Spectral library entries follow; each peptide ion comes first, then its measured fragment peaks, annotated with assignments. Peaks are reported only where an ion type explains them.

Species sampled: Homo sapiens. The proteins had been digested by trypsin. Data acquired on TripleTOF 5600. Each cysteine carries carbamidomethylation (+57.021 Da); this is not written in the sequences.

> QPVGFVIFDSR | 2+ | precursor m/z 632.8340
> 175.115	126 <y1>
> 245.121	156 <y2-NH3>
> 262.147	999 <y2>
> 308.156	244 <b3-NH3>
> 377.173	212 <y3>
> 511.259	106 <b5-H2O>
> 524.254	246 <y4>
> 623.836	478 <p-H2O^2>
> 637.331	432 <y5>
> 736.395	768 <y6>
> 883.481	199 <y7>
> 940.493	353 <y8>
> 985.504	491 <b9-H2O>
> 1039.578	214 <y9>
> 1264.667	257 <p>
Estimated confidence: 99%

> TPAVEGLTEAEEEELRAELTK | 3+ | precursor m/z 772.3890
> 252.131	514 <b3-H2O>
> 369.208	601 <b4>
> 537.269	254 <b6-H2O>
> 561.320	331 <y5>
> 824.411	617 <y14^2>
> 830.516	252 <y7>
> 909.458	894 <y16^2>
> 959.544	354 <y8>
> 965.475	253 <y17-NH3^2>
> 973.979	999 <y17^2>
> 1023.496	358 <y18^2>
> 1059.030	346 <y19^2>
> 1217.650	448 <y10>
> 1328.678	304 <y11-H2O>
> 1346.680	485 <y11>
> 1417.704	831 <y12>
Estimated confidence: 99%

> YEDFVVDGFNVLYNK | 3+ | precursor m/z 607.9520
> 293.111	468 <b2>
> 327.203	233 <int(NVL)>
> 408.141	867 <b3>
> 424.221	814 <y3>
> 527.211	520 <a4>
> 537.310	999 <y4>
> 555.212	478 <b4>
> 626.281	925 <a5>
> 636.369	699 <y5>
> 654.273	582 <b5>
> 750.423	961 <y6>
> 753.331	231 <b6>
> 925.383	190 <b8>
> 954.501	231 <y8>
> 1069.526	295 <y9>
> 1285.586	231 <b11>
Estimated confidence: 99%